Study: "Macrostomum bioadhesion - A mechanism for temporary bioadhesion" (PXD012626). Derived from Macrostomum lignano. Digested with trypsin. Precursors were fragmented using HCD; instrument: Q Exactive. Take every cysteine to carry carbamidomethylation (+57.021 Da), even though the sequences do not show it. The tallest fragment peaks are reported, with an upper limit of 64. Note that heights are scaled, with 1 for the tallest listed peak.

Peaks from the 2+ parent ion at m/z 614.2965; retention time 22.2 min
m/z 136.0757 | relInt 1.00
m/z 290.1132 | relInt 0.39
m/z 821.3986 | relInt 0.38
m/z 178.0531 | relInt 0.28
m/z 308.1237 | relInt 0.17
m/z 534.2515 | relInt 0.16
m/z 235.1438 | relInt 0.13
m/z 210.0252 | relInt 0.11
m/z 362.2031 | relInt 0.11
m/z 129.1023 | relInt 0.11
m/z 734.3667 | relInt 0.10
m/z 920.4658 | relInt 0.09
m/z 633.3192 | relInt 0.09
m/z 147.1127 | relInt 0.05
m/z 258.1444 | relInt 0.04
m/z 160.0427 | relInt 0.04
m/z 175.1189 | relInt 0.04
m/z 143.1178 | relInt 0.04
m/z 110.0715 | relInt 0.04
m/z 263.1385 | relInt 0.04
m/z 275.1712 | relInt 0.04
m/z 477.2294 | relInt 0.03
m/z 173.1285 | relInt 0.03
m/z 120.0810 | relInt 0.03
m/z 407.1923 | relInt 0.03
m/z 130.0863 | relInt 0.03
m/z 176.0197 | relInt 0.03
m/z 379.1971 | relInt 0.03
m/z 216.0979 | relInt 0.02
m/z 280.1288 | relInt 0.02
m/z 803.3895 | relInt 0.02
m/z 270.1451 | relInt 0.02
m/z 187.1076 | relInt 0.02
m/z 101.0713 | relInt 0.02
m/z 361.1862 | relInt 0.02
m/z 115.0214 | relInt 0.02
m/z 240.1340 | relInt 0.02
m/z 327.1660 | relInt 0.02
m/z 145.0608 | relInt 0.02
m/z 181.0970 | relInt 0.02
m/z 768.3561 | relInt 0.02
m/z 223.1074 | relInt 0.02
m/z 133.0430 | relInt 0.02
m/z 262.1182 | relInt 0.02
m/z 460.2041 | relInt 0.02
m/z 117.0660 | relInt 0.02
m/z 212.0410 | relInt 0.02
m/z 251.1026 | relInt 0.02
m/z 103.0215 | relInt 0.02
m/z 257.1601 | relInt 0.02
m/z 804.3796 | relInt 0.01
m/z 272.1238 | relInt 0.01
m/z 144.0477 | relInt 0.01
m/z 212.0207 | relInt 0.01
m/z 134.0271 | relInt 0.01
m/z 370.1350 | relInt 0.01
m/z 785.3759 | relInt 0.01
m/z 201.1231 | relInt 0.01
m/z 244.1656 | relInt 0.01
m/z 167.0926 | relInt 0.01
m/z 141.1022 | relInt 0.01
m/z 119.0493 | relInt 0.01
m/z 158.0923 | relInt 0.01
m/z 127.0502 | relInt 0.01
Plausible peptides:
* GSYVSTVGDSQK, 0.99
Mods: none | Formula: C51H82N14O21 | Monoisotopic mass: 1226.5779 Da | Precursor error: +0.4 ppm | Intensity explained: 78% | Bonds covered: 10 of 11 | Measured neutral mass: 1226.578 Da
Explained peaks: 147.11: y1 +K; 275.17: y2 +Q; 362.20: y3 +S; 477.23: y4 +D; 534.25: y5 +G; 633.32: y6 +V; 734.37: y7 +T; 821.40: y8 +S; 920.47: y9 +V; 145.06: b2 +GS; 308.12: b3 +Y; 407.19: b4 +V; 129.10: y1-H2O; 130.09: y1-NH3; 257.16: y2-H2O; 258.14: y2-NH3; 460.20: y4-NH3; 803.39: y8-H2O; 804.38: y8-NH3; 127.05: b2-H2O; 290.11: b3-H2O; 117.07: a2; 280.13: a3; 379.20: a4; 173.13: internal TV-CO; 187.11: internal VS; 201.12: internal TV; 216.10: internal SQ; 223.11: internal SY-CO; 235.14: internal YV-CO; 251.10: internal SY; 263.14: internal YV; 272.12: internal VGD; 101.07: imm(Q); 136.08: imm(Y)